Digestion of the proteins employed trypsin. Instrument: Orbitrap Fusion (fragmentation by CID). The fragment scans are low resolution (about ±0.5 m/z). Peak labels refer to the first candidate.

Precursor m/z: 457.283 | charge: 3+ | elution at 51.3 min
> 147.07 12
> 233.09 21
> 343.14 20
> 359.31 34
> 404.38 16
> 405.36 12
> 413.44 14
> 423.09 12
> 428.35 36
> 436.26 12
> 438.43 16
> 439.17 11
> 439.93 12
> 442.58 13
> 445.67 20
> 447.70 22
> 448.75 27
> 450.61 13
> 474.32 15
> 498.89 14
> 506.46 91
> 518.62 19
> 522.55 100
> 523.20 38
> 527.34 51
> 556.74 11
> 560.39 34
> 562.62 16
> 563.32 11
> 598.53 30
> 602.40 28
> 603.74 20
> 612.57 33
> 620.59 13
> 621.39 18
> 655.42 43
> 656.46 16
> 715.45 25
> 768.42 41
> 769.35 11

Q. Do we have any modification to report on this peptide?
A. No, none to report.

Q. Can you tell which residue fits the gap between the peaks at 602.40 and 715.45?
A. Observed 113.05, residue mass 113.08, matched to leucine or isoleucine (L/I).

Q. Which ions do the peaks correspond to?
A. {"147.07": "y1+ +K", "359.31": "y3+ +LV", "474.32": "y4+ +D", "602.40": "y5+ +K", "715.45": "y6+ +L", "343.14": "b3+ +RDA", "527.34": "b5+ +LA", "655.42": "b6+ +Q", "768.42": "b7+ +L", "506.46": "b9++ +KD", "563.32": "b10++ +L", "612.57": "b11++ +V", "413.44": "y7-H2O++", "439.93": "b8-H2O++", "448.75": "b8++ or y8-H2O++", "656.46": "b6+ isotope", "769.35": "b7+ isotope"}

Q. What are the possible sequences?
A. RDALAQLKDLVK
Confidence: 0.99

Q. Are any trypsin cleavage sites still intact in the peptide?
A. 2, C-terminal to R1 and K8.

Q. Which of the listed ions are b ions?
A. b3, b5, b6, b7, b9, b10 and b11.

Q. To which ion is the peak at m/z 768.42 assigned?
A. At m/z 768.42 the ion is b7+, which denotes the first 7 residues (RDALAQL), charge 1+.